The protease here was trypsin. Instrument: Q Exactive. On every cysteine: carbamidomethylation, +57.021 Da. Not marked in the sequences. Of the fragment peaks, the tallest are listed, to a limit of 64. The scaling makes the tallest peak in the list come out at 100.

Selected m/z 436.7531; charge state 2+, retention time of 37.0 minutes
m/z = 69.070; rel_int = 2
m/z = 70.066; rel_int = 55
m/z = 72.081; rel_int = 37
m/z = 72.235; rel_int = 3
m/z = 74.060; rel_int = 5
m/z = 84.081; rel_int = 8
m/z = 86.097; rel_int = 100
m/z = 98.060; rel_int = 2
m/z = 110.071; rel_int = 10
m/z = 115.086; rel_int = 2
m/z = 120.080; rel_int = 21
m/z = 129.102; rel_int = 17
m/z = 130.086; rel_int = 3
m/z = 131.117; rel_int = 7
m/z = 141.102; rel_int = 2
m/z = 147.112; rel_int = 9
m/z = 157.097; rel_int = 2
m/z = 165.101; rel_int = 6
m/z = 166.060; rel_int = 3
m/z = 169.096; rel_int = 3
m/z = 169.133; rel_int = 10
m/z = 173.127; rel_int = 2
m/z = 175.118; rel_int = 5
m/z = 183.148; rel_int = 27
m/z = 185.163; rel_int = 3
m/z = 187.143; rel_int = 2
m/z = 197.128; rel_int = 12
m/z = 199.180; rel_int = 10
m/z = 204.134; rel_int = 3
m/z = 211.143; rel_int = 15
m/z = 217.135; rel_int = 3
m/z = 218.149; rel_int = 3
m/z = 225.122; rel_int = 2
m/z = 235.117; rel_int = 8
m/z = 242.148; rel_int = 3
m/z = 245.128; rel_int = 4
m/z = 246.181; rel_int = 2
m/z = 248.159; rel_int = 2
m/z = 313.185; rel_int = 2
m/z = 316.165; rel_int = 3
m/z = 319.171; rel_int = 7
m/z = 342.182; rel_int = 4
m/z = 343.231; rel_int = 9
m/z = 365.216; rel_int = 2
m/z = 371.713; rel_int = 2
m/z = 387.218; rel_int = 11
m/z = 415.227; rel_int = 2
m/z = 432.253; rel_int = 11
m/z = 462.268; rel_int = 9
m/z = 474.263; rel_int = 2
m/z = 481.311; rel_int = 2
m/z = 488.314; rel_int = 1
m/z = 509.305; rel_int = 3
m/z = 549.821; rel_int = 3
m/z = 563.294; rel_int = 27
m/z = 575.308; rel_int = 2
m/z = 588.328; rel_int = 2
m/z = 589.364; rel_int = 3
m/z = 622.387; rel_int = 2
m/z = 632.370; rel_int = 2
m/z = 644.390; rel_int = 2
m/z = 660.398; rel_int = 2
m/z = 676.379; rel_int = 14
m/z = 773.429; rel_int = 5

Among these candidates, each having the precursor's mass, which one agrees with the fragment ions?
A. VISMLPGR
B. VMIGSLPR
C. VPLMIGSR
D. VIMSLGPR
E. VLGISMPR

Option C, VPLMIGSR.

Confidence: 0.99
Fragment annotation: 86.10 (imm. L/I), 70.07 (imm. P), 72.08 (imm. V), 563.29 (y5), 183.15 (internal PL-CO), 211.14 (internal PL), 676.38 (y6), 197.13 (b2), 432.25 (y4), 387.22 (y7++), 169.13 (a2), 319.17 (y3), 175.12 (y1), 773.43 (y7), 245.13 (internal LM), 342.18 (internal PLM), 217.14 (internal LM-CO), 415.23 (y4-NH3)